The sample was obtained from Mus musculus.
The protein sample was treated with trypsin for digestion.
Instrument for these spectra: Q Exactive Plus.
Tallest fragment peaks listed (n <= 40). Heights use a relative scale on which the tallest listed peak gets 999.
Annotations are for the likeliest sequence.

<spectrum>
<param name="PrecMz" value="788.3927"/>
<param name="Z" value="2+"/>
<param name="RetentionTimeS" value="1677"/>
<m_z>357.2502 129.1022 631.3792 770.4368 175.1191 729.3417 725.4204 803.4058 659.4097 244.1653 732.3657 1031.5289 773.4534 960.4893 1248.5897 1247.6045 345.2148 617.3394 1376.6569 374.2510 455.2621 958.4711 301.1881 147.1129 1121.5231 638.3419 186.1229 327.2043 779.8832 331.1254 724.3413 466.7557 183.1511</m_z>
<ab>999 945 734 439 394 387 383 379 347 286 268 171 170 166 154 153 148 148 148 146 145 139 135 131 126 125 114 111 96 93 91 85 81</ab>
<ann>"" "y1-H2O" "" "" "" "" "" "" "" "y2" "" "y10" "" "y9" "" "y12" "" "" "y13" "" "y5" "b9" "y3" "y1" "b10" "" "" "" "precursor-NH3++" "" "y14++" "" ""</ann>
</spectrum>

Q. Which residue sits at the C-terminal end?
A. Lysine, i.e. K.

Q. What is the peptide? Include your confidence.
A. KAESEAGERYPGGPK
Conf.: confident, 99%

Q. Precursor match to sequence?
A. A theoretical m/z of 788.3917 puts the error at +1.2 ppm.

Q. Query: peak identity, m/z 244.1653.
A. m/z 244.1653 is assigned as y2, that is, the last 2 residues (PK), charge 1+.

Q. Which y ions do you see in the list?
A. y1, y2, y3, y5, y9, y10, y12, y13 and y14.